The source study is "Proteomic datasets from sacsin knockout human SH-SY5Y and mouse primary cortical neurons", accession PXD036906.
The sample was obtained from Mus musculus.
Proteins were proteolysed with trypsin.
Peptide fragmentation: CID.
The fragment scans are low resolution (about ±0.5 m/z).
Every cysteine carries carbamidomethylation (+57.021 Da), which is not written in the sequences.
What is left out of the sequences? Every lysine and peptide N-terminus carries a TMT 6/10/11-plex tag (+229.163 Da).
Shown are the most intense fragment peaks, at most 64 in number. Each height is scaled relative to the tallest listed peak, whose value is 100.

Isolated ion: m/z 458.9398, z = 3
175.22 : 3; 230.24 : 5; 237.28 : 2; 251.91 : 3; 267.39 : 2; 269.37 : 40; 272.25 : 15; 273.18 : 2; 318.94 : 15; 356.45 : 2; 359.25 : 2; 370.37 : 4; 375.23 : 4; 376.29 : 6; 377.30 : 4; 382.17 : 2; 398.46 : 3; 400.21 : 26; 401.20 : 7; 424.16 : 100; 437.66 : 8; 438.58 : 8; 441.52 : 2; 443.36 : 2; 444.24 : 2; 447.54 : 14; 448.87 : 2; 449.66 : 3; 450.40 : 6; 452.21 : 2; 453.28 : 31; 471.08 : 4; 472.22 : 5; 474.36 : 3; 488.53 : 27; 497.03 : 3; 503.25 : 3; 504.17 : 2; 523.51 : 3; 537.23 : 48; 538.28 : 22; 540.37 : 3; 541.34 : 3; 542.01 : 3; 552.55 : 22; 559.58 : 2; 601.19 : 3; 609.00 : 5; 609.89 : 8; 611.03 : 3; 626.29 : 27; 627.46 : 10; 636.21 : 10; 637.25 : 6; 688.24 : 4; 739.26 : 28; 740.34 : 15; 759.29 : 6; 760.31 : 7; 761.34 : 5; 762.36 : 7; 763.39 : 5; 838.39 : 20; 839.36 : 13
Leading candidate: EIPGLVHQPR [secure]
Mods: only the fixed ones
Formula: C59[13C]4H104N17[15N]O16
Share of listed intensity explained: 59%
Bond coverage: 7 of 9
Protein's organism: Mus musculus
Neutral mass: 1373.798 Da
Order not fixed by the main ion series: P3-G4, P9-R10
Explained peaks: y4 537.23; y4^2 or y7^3 269.37; prec-18^3 453.28; b5 739.26; b7^2 488.53; b4 626.29; y3 400.21; y4 M+1 538.28; b8^2 552.55; b6 838.39; y2 272.25; y5^2 318.94; b5 M+1 740.34; b6 M+1 839.36; y5 636.21; b4 M+1 627.46; y3 M+1 401.20; b2 472.22; y6^2 375.23; y8^2 452.21; b1 359.25